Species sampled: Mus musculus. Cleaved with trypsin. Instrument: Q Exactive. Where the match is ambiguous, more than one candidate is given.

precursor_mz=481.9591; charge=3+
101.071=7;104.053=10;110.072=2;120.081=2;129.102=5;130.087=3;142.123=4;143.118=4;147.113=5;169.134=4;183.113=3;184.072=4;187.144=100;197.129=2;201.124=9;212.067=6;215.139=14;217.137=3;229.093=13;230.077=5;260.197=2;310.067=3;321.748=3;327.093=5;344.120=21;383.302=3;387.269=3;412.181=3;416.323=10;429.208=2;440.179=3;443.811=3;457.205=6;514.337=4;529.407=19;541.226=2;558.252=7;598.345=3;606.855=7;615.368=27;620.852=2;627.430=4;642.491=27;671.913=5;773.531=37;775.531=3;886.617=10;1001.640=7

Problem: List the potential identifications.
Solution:
- TLPRFGATNIILK (confidence 0.85)
- TVLSIASRAERLK (confidence 0.05)
The fragments do not clearly separate these candidates.

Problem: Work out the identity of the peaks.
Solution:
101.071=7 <unassigned>;104.053=10 <unassigned>;110.072=2 <unassigned>;120.081=2 <imm(F)>;129.102=5 <y1-H2O>;130.087=3 <y1-NH3>;142.123=4 <unassigned>;143.118=4 <unassigned>;147.113=5 <y1>;169.134=4 <unassigned>;183.113=3 <unassigned>;184.072=4 <unassigned>;187.144=100 <y3++>;197.129=2 <b2-H2O>;201.124=9 <unassigned>;212.067=6 <unassigned>;215.139=14 <b2>;217.137=3 <unassigned>;229.093=13 <unassigned>;230.077=5 <unassigned>;260.197=2 <y2>;310.067=3 <unassigned>;321.748=3 <unassigned>;327.093=5 <unassigned>;344.120=21 <unassigned>;383.302=3 <unassigned>;387.269=3 <unassigned>;412.181=3 <unassigned>;416.323=10 <unassigned>;429.208=2 <unassigned>;440.179=3 <unassigned>;443.811=3 <unassigned>;457.205=6 <unassigned>;514.337=4 <unassigned>;529.407=19 <unassigned>;541.226=2 <unassigned>;558.252=7 <unassigned>;598.345=3 <unassigned>;606.855=7 <y11-NH3++>;615.368=27 <unassigned>;620.852=2 <unassigned>;627.430=4 <unassigned>;642.491=27 <unassigned>;671.913=5 <y12++>;773.531=37 <unassigned>;775.531=3 <unassigned>;886.617=10 <unassigned>;1001.640=7 <unassigned>

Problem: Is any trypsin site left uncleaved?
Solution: Yes; the enzyme missed 1, after R4.

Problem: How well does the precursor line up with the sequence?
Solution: Calc. m/z 481.9609, error -3.8 ppm.

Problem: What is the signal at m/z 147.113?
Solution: At m/z 147.113 the ion is y1, which denotes the last residue (K), charge 1+.